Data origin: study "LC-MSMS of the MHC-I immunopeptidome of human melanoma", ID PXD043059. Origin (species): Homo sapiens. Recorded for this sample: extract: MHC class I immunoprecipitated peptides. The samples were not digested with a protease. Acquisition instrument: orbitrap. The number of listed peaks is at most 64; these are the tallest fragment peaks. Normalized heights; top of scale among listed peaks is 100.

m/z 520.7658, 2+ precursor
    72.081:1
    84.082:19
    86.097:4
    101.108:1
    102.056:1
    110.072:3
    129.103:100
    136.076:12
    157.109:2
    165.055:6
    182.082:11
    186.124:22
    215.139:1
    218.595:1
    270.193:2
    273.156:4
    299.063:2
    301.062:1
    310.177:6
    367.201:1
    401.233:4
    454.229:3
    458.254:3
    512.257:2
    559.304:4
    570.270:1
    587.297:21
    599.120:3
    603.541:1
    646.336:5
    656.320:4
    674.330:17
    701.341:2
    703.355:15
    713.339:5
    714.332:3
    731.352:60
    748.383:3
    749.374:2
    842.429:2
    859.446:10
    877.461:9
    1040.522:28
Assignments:
* 182.08 = y1+ +Y
* 310.18 = y2+ +K
* 367.20 = y3+ +G
* 454.23 = y4+ +S
* 270.19 = b2+ +RI
* 401.23 = b3+ +M
* 458.25 = b4+ +G
* 587.30 = b5+ +E
* 674.33 = b6+ +S
* 731.35 = b7+ +G
* 859.45 = b8+ +K
* 570.27 = b5-NH3+
* 656.32 = b6-H2O+
* 713.34 = b7-H2O+
* 559.30 = a5+
* 646.34 = a6+
* 703.36 = a7+
* 1040.52 = parent+
* 186.12 = internal-GK
* 273.16 = internal-SGK
* 84.08 = Imm-K-NH3
* 86.10 = Imm-L/I
* 101.11 = Imm-K
* 102.06 = Imm-E
* 136.08 = Imm-Y
Possible sequences: {"RIMGESGKY": "99%"}
Modifications: none
Elemental formula: C44H73N13O14S
Calculated mass: 1039.5121 Da
Intensity explained: 65%
Cleavages seen: 7 of 8
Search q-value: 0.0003
Species: Homo sapiens
Precursor neutral mass: 1039.517 Da
Stretches of unproven order: R1-I2